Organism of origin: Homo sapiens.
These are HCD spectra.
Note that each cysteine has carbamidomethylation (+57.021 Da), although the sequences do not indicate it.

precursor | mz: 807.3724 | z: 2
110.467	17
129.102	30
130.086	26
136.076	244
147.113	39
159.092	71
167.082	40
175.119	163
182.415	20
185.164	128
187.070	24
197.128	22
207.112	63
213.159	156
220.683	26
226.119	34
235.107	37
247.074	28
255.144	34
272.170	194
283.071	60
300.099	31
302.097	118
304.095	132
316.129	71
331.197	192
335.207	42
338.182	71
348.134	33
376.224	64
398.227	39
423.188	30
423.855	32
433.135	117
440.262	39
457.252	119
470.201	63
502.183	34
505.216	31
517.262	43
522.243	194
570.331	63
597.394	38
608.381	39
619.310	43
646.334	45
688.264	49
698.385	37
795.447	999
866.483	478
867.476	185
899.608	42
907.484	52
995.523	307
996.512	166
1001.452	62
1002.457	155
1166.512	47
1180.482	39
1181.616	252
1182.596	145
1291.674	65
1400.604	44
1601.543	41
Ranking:
1. MDGEWEAPQIANPR | 99%
Modified residues: none
Calculated mass: 1612.7304 Da
Backbone bonds with an ion: 11 of 13
Organism: Homo sapiens
Measured neutral mass: 1612.730 Da
Assigned peaks: {"795.45": "y7", "866.48": "y8", "995.52": "y9", "1181.62": "y10", "272.17": "y2", "175.12": "y1", "304.10": "b3", "457.25": "y4", "302.10": "int. DGE", "433.14": "b4", "316.13": "int. EW", "159.09": "W immonium", "570.33": "y5", "398.23": "y7²⁺", "698.39": "y6", "226.12": "int. PQ", "255.14": "y2-NH3", "247.07": "b2", "187.07": "int. GE"}